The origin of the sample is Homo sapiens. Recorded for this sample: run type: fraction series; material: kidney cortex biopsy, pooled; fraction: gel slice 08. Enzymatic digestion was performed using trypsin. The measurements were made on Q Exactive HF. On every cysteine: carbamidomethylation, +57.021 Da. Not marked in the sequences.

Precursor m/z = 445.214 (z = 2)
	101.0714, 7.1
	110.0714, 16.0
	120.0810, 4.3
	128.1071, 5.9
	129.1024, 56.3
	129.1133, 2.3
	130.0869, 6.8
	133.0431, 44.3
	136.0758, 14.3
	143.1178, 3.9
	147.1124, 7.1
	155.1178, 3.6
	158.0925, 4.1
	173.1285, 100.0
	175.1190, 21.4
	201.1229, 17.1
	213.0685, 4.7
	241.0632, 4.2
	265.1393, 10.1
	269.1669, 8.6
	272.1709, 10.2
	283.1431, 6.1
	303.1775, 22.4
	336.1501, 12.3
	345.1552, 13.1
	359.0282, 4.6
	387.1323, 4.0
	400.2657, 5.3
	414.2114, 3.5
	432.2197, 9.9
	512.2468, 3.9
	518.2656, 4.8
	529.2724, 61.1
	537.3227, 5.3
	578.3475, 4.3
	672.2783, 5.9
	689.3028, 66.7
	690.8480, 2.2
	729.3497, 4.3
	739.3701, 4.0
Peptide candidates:
* TVCPEGAR (99%)
Modified residues: only the fixed ones
Formula: C35H60N12O13S
Theoretical neutral mass: 888.4124 Da
Share of listed intensity explained: 67%
Bonds covered: 5 of 7
Neutral mass: 888.413 Da
Order not shown by the fragments: T1-V2, G6-A7
Identified fragments:
	101.0714, 7.1 [unknown]
	110.0714, 16.0 [unknown]
	120.0810, 4.3 [unknown]
	128.1071, 5.9 [unknown]
	129.1024, 56.3 [unknown]
	129.1133, 2.3 [imm. R]
	130.0869, 6.8 [unknown]
	133.0431, 44.3 [imm. C(cam)]
	136.0758, 14.3 [unknown]
	143.1178, 3.9 [unknown]
	147.1124, 7.1 [unknown]
	155.1178, 3.6 [unknown]
	158.0925, 4.1 [y1-NH3]
	173.1285, 100.0 [a2]
	175.1190, 21.4 [y1]
	201.1229, 17.1 [b2]
	213.0685, 4.7 [unknown]
	241.0632, 4.2 [unknown]
	265.1393, 10.1 [y5²⁺]
	269.1669, 8.6 [unknown]
	272.1709, 10.2 [unknown]
	283.1431, 6.1 [unknown]
	303.1775, 22.4 [y3]
	336.1501, 12.3 [y6-H2O²⁺]
	345.1552, 13.1 [y6²⁺]
	359.0282, 4.6 [unknown]
	387.1323, 4.0 [internal CPE]
	400.2657, 5.3 [unknown]
	414.2114, 3.5 [y4-H2O]
	432.2197, 9.9 [y4]
	512.2468, 3.9 [y5-NH3]
	518.2656, 4.8 [unknown]
	529.2724, 61.1 [y5]
	537.3227, 5.3 [unknown]
	578.3475, 4.3 [unknown]
	672.2783, 5.9 [y6-NH3]
	689.3028, 66.7 [y6]
	690.8480, 2.2 [unknown]
	729.3497, 4.3 [unknown]
	739.3701, 4.0 [unknown]